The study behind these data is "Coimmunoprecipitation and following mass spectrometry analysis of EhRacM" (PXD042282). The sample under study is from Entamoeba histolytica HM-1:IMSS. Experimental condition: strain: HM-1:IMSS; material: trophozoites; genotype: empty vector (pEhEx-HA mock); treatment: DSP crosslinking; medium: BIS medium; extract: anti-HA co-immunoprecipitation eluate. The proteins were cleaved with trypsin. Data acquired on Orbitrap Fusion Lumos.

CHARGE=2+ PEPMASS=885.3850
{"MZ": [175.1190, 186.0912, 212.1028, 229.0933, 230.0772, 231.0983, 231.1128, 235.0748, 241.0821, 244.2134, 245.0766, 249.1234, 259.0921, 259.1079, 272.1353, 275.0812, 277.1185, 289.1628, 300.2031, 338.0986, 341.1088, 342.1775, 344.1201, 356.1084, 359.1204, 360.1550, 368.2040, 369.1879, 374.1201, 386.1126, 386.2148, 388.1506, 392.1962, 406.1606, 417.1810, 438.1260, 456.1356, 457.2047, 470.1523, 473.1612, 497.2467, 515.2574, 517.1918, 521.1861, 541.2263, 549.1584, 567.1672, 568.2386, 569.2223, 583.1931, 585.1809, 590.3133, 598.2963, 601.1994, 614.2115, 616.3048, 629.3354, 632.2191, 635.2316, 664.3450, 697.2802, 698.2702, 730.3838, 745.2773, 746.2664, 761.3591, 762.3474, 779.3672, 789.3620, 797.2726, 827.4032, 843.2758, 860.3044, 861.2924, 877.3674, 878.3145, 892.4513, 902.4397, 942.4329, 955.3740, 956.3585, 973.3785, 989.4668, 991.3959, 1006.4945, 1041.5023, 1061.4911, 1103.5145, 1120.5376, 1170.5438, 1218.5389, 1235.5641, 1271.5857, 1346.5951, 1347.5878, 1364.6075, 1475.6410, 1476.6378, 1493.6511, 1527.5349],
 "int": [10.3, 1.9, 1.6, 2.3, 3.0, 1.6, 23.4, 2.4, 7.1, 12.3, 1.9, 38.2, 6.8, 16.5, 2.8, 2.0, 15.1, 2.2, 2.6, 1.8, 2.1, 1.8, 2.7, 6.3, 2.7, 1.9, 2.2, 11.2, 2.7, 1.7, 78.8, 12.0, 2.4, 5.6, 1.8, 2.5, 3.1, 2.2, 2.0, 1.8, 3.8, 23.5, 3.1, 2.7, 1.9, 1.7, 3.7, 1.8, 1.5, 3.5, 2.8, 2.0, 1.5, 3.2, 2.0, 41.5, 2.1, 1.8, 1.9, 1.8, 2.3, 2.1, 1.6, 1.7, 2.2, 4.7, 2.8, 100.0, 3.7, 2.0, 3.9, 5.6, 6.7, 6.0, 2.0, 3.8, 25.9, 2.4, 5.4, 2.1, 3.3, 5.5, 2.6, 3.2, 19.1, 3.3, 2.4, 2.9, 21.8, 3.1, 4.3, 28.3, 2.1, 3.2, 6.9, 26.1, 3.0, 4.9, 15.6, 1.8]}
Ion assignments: y6 (779.3672) | y3 (386.2148) | y5 (616.3048) | a2 (249.1234) | y10 (1235.5641) | y11 (1364.6075) | y7 (892.4513) | y4 (515.2574) | y9 (1120.5376) | y8 (1006.4945) | b2-H2O (259.1079) | y12 (1493.6511) | b2 (277.1185) | b3-H2O (388.1506) | y3-NH3 (369.1879) | y1 (175.1190) | int EE-H2O (241.0821) | y11-NH3 (1347.5878) | int EE (259.0921) | b7-H2O (860.3044) | int EED-H2O (356.1084) | b7-NH3 (861.2924) | b3 (406.1606) | y12-H2O iso1 (1476.6378) | y6-H2O (761.3591) | y10-NH3 (1218.5389) | y4-H2O (497.2467) | b7 (878.3145) | b8 (991.3959) | y11-H2O (1346.5951) | b4-H2O (517.1918) | y12-H2O (1475.6410) | int DN (230.0772) | y9-NH3 (1103.5145) | y6-NH3 (762.3474) | y2-NH3 (272.1353) | int DNN (344.1201) | int FEED (521.1861) | int EED (374.1201) | int EDN (359.1204) | y8-NH3 (989.4668) | int NN (229.0933) | y3-H2O (368.2040) | y2 (289.1628) | b6-H2O (746.2664) | int DNNI (457.2047) | int EDN-H2O (341.1088) | int ED (245.0766) | b5-H2O (632.2191) | int EDNN (473.1612) | int NNI (342.1775) | int PN (212.1028) | int TE (231.0983) | y5-H2O (598.2963)
Leading candidate: EFEEDNNIYTEPNR
P(correct): 99%
Calculated monoisotopic mass: 1768.7540 Da | Error: +0.8 ppm | Matched intensity: 81% | Bond coverage: 12 of 13 | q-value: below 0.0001 | From protein: Protein kinase, putative (EHI_158590, C4M7G3) | Position in protein: 379-392 | Organism: Entamoeba histolytica | Order not shown by the fragments: E1-F2